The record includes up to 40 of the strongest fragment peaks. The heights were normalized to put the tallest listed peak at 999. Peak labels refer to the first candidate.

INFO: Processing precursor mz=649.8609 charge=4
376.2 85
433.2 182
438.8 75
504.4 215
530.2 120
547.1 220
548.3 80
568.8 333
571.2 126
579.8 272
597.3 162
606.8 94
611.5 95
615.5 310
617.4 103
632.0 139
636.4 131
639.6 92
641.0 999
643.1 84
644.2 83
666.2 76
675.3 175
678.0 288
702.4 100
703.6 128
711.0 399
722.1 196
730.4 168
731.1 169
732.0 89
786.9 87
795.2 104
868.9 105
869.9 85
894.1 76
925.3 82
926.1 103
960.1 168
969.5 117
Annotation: [(376.2, "y1"), (433.2, "y2"), (547.1, "y3 or b2"), (568.8, "b7++"), (615.5, "y10++"), (641.0, "b9++"), (675.3, "b10-H2O++"), (702.4, "y12++"), (711.0, "b11-H2O++"), (731.1, "y13++"), (795.2, "y14++"), (868.9, "b14++"), (894.1, "b5"), (925.3, "b15++ or y16++"), (960.1, "b16-H2O++")]
Ranking:
- (+229.16)-MWVTFLEGSSALNALSLNGK(+229.16), probability 99%
PTMs: a TMT 6/10/11-plex tag on the N-terminus and a TMT 6/10/11-plex tag on K20
Formula: C112[13C]8H192N26[15N]2O33S
Calculated mass: 2595.4136 Da
Precursor mass error: +0.3 ppm
Intensity explained: 52%
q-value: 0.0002
Precursor neutral mass: 2595.414 Da

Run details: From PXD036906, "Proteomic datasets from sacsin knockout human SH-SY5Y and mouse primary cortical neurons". This one is from Mus musculus. Digestion of the proteins employed trypsin. Fragmentation type: CID. Low-resolution MS/MS; allow 0.5 m/z on fragment masses.